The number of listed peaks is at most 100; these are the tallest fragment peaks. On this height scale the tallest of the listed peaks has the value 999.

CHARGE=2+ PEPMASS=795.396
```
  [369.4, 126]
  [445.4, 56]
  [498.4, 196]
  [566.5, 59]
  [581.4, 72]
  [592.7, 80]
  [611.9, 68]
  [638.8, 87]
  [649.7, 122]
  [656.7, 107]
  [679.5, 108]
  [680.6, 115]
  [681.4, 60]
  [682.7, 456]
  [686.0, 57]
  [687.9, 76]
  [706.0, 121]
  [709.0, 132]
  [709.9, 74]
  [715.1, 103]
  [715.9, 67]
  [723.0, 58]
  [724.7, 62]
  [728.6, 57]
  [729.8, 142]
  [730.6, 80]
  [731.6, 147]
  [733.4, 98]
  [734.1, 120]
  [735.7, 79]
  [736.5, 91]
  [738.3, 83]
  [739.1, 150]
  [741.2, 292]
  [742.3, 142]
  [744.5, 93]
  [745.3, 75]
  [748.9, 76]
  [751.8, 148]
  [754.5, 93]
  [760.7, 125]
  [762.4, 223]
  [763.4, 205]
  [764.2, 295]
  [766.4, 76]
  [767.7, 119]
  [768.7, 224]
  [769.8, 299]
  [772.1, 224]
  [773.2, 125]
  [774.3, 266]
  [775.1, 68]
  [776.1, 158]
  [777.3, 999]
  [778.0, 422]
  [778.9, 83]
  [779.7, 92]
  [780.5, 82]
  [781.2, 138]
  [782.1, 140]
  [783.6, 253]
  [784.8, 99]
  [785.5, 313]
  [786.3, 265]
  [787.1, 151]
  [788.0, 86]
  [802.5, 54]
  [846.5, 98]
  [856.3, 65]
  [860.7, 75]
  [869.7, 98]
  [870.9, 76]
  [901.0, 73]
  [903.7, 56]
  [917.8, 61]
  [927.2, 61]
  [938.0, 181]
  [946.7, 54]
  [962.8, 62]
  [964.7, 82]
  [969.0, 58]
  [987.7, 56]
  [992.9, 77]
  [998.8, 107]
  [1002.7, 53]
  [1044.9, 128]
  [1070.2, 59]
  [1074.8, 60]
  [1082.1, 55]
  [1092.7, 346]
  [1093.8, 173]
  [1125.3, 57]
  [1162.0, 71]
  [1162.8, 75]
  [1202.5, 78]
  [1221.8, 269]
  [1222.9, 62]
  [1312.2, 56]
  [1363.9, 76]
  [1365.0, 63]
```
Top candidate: IISDYEAGKDEPPR
ID confidence: 0.99
Mods: none
Molecular formula: C69H108N18O25
Explained intensity: 18%
Backbone bonds with an ion: 7 of 13
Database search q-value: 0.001
Order not fixed by the main ion series: S3-D4, A7-D10, P12-R14
What each peak is: 369.4 = y3, 498.4 = y4, 869.7 = y8, 998.8 = y9, 581.4 = y10^2, 1363.9 = y12, 682.7 = y12^2, 739.1 = y13^2, 1092.7 = b10, 1221.8 = b11, 724.7 = y6-NH3, 1074.8 = b10-H2O, 1093.8 = b10 isotope, 1222.9 = b11 isotope, 1365.0 = y12 isotope

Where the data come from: The biological material was derived from Selaginella moellendorffii. Recorded for this sample: run type: fraction series; material: green tissue; extract: native protein extract, size exclusion chromatography; fraction: SEC fraction 20. Proteins were digested with trypsin. The mass spectrometer was Orbitrap Fusion Lumos. Expect fragment mass errors of up to 0.5 m/z.